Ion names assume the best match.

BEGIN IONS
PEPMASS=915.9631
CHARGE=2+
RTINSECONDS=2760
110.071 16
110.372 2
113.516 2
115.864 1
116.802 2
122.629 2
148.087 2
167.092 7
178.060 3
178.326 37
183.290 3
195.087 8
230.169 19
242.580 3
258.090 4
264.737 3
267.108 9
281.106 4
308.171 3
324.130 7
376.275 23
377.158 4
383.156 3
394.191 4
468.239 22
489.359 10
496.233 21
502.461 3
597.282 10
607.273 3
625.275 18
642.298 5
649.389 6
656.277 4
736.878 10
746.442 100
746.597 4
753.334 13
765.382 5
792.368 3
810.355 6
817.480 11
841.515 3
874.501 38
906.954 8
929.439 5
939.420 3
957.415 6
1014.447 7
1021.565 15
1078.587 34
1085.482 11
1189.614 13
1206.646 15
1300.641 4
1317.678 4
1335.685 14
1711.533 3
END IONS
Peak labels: 376.275: y1 +K(tmt); 489.359: y2 +L; 649.389: y3 +C(cam); 746.442: y4 +P; 817.480: y5 +A; 874.501: y6 +G; 1021.565: y7 +F; 1078.587: y8 +G; 1206.646: y9 +Q; 1335.685: y10 +E; 736.878: y11²⁺ +H; 765.382: y12²⁺ +G; 496.233: b5; 625.275: b6 +E; 753.334: b7 +Q; 810.355: b8 +G; 957.415: b9 +F; 1014.447: b10 +G; 1085.482: b11 +A; 1189.614: y9-NH3; 1317.678: y10-H2O; 939.420: b9-H2O; 468.239: a5; 597.282: a6; 906.954: precursor-H2O²⁺; 167.092: internal GH-CO; 195.087: internal GH; 258.090: internal PC(cam); 267.108: internal HE; 308.171: internal LGH; 324.130: internal GHE; 110.071: imm(H); 230.169: tag ion
Putative peptide: MGLGHEQGFGAPC(cam)LK(tmt)
How sure: very high, 99%
PTMs: carbamidomethylation on C13 and a TMT 6/10/11-plex tag on K15; Calculated mass: 1829.9120 Da; Mass error: -0.2 ppm; Backbone bonds with an ion: 12 of 14; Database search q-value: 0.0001; From protein: Testin (TES, Q9UGI8); Location: 10-24; Observed mass: 1829.912 Da; Order not shown by the fragments: M1-L3

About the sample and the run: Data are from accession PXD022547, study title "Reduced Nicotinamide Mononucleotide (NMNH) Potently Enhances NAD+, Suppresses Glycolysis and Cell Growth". The biological material was derived from Homo sapiens. Sample details: material: cultured cells. Protease used: trypsin. Acquired on Orbitrap Fusion Lumos with HCD.